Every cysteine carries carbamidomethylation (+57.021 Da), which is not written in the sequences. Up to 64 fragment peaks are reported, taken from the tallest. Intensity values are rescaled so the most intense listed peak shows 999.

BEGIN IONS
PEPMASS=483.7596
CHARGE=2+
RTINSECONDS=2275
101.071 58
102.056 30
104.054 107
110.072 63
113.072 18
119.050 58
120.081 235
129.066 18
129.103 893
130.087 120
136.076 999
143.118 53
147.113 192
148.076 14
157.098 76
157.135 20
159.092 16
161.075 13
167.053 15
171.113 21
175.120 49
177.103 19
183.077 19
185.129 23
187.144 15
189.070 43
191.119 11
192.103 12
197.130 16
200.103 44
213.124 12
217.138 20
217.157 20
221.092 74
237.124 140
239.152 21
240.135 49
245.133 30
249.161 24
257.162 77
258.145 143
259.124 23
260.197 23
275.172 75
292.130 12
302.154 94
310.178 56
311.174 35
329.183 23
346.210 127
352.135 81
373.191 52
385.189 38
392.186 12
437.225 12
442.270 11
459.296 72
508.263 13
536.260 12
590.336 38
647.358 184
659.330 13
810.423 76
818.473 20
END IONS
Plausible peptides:
- GVYGMLAQK (almost certain, 99%)
Chemical formula: C43H71N11O12S
Monoisotopic mass: 965.5004 Da
Stretches of unproven order: G1-V2
Assigned peaks:
147.113 y_1+ +K
275.172 y_2+ +Q
346.210 y_3+ +A
459.296 y_4+ +L
590.336 y_5+ +M
647.358 y_6+ +G
810.423 y_7+ +Y
157.098 b_2+ +GV
130.087 y_1-NH3+
257.162 y_2-H2O+
258.145 y_2-NH3+
329.183 y_3-NH3+
442.270 y_4-NH3+
302.154 b_3-H2O+
129.103 a_2+
157.135 internal-LA-CO
161.075 internal-GM-CO
185.129 internal-LA
189.070 internal-GM
200.103 internal-AQ
217.138 internal-ML-CO
221.092 internal-YG
245.133 internal-ML
352.135 internal-YGM
373.191 internal-GMLA
101.071 imm. Q
104.054 imm. M
136.076 imm. Y

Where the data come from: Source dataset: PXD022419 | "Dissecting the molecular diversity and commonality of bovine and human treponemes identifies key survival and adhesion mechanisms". Enzyme: trypsin. Measured on Q Exactive.